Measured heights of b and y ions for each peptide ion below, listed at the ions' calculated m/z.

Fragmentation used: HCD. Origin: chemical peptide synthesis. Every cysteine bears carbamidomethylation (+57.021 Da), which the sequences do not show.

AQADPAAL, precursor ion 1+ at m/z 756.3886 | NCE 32
200.103	40% = b2
203.139	11% = y2
271.140	10% = b3
274.176	6% = y3
371.229	100% = y4
386.167	21% = b4
483.220	4% = b5
486.256	9% = y5
554.257	21% = b6
625.294	29% = b7

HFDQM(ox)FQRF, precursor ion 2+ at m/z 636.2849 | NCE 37
166.086	5% = y1
285.135	100% = b2
322.187	11% = y2
400.162	21% = b3
450.246	14% = y3
528.220	12% = b4
553.745	3% = b8^2+
597.314	20% = y4
675.255	6% = b5
744.350	3% = y5
822.324	3% = b6
872.408	9% = y6
987.435	21% = y7
1134.504	14% = y8

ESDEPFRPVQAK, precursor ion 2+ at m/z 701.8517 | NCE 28
147.113	34% = y1
217.082	8% = b2
218.150	46% = y2
332.109	18% = b3
346.208	15% = y3
445.277	2% = y4
461.151	17% = b4
471.780	59% = y8^2+
536.301	100% = y9^2+
542.330	28% = y5
558.204	2% = b5
593.280	12% = b10^2+
593.814	21% = y10^2+
628.799	9% = b11^2+
637.330	41% = y11^2+
698.431	16% = y6
705.273	3% = b6
845.499	9% = y7
861.374	27% = b7
942.552	89% = y8
958.427	3% = b8
1057.495	26% = b9
1071.595	8% = y9
1185.553	40% = b10
1256.591	30% = b11
1273.654	3% = y11